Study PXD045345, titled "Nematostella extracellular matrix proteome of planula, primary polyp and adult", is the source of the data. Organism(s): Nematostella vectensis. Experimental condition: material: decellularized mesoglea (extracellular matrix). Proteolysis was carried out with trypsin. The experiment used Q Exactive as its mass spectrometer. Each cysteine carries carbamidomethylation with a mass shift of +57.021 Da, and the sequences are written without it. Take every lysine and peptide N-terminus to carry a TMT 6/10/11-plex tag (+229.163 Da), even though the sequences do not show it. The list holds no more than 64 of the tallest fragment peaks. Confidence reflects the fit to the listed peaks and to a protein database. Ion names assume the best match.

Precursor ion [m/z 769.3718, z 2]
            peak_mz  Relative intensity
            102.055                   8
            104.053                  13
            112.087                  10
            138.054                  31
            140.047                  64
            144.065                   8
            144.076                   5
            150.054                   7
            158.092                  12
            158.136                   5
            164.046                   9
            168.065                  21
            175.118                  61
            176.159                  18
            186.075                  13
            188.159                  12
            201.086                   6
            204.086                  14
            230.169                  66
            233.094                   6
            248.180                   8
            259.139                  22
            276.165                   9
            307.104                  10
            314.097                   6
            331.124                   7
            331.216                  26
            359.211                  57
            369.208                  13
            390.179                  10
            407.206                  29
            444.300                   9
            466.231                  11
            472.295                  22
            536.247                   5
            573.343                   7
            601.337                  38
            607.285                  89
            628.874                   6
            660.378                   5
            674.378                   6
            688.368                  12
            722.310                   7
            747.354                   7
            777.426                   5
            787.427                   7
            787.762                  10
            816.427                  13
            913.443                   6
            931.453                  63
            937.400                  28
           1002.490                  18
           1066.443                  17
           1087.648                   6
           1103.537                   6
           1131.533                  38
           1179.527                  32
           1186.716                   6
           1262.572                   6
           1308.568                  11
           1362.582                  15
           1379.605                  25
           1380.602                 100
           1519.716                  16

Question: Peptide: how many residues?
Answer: Residues: 11.

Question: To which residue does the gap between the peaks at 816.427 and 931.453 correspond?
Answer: For a gap of 115.026, the match is aspartate (D), with residue mass 115.027.

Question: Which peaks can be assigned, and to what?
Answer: 102.06 (imm. E) | 104.05 (imm. M) | 112.09 (imm. R-NH3) | 158.09 (y1-NH3) | 175.12 (y1) | 201.09 (AE internal) | 230.17 (cleaved tag) | 233.09 (MT internal) | 259.14 (y2-NH3) | 276.17 (y2) | 331.12 (SQD internal) | 331.22 (a1) | 359.21 (b1) | 390.18 (y3-NH3) | 407.21 (y3) | 444.30 (a2) | 472.30 (b2) | 536.25 (y4) | 573.34 (a3) | 601.34 (b3) | 607.29 (y5) | 660.38 (a4) | 688.37 (b4) | 722.31 (y6) | 816.43 (b5) | 913.44 (b6-H2O) | 931.45 (b6) | 937.40 (y8) | 1002.49 (b7) | 1066.44 (y9) | 1103.54 (a8) | 1131.53 (b8) | 1179.53 (y10) | 1262.57 (b9)

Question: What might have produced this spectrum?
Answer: {"EIESQDAEMTR": "99%"}

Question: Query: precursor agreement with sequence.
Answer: A theoretical m/z of 769.3719 puts the error at -0.1 ppm.

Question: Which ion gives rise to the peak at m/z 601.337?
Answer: The peak at m/z 601.337 is the ion b3, which here means the first 3 residues (EIE), charge 1+.

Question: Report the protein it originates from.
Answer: Uncharacterized protein (NEMVEDRAFT_v1g243995, A7SAL8), residues 99 to 109.